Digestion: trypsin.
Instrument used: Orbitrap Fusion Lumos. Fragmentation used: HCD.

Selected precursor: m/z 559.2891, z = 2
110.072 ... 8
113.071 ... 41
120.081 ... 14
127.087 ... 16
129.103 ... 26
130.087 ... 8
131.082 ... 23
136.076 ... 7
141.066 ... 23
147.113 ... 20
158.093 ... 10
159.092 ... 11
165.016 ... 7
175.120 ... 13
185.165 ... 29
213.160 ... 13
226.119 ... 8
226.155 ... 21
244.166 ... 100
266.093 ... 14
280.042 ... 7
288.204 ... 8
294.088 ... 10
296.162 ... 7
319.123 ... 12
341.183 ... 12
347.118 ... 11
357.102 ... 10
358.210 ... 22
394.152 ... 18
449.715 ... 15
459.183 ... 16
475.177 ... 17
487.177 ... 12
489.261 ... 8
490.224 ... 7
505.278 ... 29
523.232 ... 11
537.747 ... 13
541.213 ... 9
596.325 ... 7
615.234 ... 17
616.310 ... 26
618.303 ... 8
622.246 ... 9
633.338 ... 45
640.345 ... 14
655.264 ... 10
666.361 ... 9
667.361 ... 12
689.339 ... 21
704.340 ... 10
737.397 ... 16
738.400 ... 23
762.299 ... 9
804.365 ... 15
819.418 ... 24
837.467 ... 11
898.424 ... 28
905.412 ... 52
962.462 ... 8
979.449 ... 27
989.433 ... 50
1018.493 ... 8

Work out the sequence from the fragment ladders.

Converting the precursor at m/z 559.2891 (2+) to neutral mass gives 1116.564 Da.

From the C-terminus, the y series, with water plus one proton (19.018) as its origin:
y1 175.120: +156.102 = R
y3 489.261: +314.141 = a gap (could be Q + W, in either order)
y4 618.303: +129.042 = E
y5 689.339: +71.036 = A
y6 804.365: +115.026 = D
y7 905.412: +101.047 = T
y8 1018.493: +113.081 = L/I
End of the y ladder to MH+: 99.08 = V

That gives VLTDAE[gap 314.141]R; these steps do not settle the rest. Read L as L or I.

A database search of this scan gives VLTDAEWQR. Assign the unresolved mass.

314.141 Da is WQ, whose residues add up to 314.138.
Whole peptide: calculated 1116.556 Da, measured 1116.564.

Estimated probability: 0.99
Assigned peaks:
158.093: y1-17
159.092: Imm-W
175.120: y1
185.165: a2
213.160: b2
489.261: y3
618.303: y4
689.339: y5
804.365: y6
905.412: y7
1018.493: y8